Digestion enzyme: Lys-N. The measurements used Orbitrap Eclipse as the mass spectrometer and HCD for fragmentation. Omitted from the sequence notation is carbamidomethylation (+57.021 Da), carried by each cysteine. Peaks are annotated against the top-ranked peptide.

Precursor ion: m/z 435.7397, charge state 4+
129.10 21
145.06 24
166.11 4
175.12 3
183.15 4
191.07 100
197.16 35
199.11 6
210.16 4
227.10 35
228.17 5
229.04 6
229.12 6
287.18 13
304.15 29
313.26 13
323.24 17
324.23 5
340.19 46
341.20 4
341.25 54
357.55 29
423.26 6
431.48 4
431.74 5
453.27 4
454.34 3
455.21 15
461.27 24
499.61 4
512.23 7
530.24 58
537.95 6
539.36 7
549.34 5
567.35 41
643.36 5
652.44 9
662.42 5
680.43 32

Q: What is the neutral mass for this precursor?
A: From (m/z − 1.00728) × 4 we get 1738.930 Da.

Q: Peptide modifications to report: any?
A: The answer is no.

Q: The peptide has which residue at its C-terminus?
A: Arginine (R)

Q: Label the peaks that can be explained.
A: y1 at 175.12 | y2++ at 166.11 | y4++ at 287.18 | y8+++ at 357.55 | y11+++ at 461.27 | y12+++ at 499.61 | y13+++ at 537.95 | b2-NH3 at 227.10 | prec-NH3++++ at 431.48 | prec-NH3++++ 13C at 431.74

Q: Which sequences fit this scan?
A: KDDPVDLRLDIERR, very strong, 99%

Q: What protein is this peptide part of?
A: Thyroid hormone receptor-associated protein 3 (THRAP3, Q9Y2W1), residues 711 to 724.

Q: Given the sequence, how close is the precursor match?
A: Taking 435.7404 as the calculated m/z, the error equals -1.7 ppm.

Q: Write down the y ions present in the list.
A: y1, y2, y4, y8, y11, y12 and y13.